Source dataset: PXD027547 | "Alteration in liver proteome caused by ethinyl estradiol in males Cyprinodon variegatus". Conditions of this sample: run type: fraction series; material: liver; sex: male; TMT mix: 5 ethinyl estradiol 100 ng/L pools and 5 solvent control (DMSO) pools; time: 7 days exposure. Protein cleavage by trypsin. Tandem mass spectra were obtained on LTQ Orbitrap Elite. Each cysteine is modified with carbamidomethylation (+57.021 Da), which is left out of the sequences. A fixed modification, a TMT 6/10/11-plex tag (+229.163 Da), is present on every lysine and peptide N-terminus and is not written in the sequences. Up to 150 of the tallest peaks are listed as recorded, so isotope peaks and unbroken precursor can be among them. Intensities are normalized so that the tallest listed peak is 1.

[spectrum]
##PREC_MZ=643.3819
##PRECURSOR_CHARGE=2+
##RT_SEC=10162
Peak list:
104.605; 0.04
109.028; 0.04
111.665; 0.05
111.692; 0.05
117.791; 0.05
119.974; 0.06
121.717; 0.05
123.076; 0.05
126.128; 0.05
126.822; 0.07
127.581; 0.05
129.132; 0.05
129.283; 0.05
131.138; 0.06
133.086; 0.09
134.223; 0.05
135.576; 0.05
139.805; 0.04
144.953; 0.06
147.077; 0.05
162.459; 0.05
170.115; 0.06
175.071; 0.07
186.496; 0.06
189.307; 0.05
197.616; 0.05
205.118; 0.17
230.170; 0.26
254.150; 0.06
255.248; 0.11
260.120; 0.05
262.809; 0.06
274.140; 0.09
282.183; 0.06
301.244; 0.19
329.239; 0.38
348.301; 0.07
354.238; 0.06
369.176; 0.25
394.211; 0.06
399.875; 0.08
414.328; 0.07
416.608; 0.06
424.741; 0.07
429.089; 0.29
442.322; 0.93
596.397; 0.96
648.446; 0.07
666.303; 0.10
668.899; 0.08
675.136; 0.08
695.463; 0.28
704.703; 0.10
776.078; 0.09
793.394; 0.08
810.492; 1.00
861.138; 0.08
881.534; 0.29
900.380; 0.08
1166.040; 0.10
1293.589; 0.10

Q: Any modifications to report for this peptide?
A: No modification to report.

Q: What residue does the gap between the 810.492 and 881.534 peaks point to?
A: Gap 71.042: alanine (A), residue mass 71.037.

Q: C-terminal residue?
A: V, that is, valine.

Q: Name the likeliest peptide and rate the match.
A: VLPGVDALSSV
Confidence: 0.99

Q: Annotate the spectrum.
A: 205.118 (y2 +SV), 329.239 (b1 +V), 442.322 (b2 +L), 596.397 (b4 +PG), 695.463 (b5 +V), 810.492 (b6 +D), 881.534 (b7 +A), 274.140 (y3-H2O), 301.244 (a1), 414.328 (a2), 147.077 (SS-CO internal), 175.071 (SS internal), 254.150 (PGV internal), 369.176 (PGVD internal), 230.170 (intact tag), 126.128 (reporter ion), 129.132 (reporter ion), 131.138 (reporter ion)

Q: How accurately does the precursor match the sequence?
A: By calculation the m/z is 643.3819, which means an error of 0.0 ppm.

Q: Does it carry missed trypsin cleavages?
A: No.

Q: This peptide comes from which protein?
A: Phosphoglycerate kinase (A0A3Q2CFU7), residues 407 to 417; the same sequence is also encoded elsewhere (other genes: 1).

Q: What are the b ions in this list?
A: b1, b2, b4, b5, b6 and b7.